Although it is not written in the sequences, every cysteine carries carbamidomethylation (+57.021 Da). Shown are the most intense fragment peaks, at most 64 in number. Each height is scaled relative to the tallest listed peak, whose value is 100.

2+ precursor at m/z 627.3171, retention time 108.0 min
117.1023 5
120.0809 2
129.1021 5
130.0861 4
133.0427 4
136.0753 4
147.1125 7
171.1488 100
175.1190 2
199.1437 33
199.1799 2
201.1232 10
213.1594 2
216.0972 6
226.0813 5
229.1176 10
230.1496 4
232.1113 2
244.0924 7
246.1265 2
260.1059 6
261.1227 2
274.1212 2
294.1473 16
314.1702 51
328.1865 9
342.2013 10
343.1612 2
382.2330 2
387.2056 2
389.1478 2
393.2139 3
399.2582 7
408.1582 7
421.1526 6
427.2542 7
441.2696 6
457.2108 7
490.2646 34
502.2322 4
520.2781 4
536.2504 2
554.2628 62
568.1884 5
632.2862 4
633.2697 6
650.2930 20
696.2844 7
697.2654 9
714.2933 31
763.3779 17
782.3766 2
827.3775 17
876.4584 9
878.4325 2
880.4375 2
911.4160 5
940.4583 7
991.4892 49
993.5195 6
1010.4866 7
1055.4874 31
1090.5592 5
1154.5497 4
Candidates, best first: {"VVDLLCPYM[Oxidation]K": "99%"}
Monoisotopic mass: 1252.6196 Da; Mass error: +0.1 ppm; Intensity explained: 88%; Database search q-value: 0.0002; From protein: ATP synthase subunit beta (atpD, B9L7Y7); Residues: 136-145; Precursor neutral mass: 1252.620 Da
Annotation:
129.10 → y1-H2O
130.09 → y1-NH3
133.04 → imm C(cam)
136.08 → imm Y
147.11 → y1
171.15 → a2
199.14 → b2
201.12 → internal DL-CO
229.12 → internal DL
230.15 → y2-CH4SO
246.13 → internal LC-CO
261.12 → internal PY
274.12 → internal LC
294.15 → y2
314.17 → b3
328.19 → internal VDL
342.20 → internal DLL
387.21 → internal LLC
393.21 → y3-CH4SO
399.26 → a4
408.16 → internal PYM[Oxidation]
421.15 → internal CPY
427.25 → b4
441.27 → internal VDLL
457.21 → y3
490.26 → y4-CH4SO
502.23 → internal DLLC
536.25 → y4-H2O
554.26 → y4
568.19 → internal CPYM[Oxidation]
650.29 → y5-CH4SO
697.27 → y5-NH3
714.29 → y5
763.38 → y6-CH4SO
827.38 → y6
876.46 → y7-CH4SO
940.46 → y7
991.49 → y8-CH4SO
1055.49 → y8
1090.56 → y9-CH4SO
1154.55 → y9

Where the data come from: Sample from Nautilia sp. PV-1. The sample: strain: PV-1; material: cells; genome: NZ_CP026530. Proteolytic enzyme: trypsin. MS/MS acquired on Q Exactive HF.